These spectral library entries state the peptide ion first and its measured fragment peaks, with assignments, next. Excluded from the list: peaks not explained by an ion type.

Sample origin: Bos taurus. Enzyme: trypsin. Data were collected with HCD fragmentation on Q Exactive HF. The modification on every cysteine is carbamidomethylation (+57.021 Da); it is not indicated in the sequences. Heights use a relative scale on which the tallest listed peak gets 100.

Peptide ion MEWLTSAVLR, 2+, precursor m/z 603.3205
159.09=97% "imm W"
175.12=84% "y1"
233.09=48% "a2"
261.09=29% "b2"
288.20=28% "y2"
447.17=46% "b3"
545.34=32% "y5"
646.39=100% "y6"
759.47=52% "y7"
Estimated confidence: 99%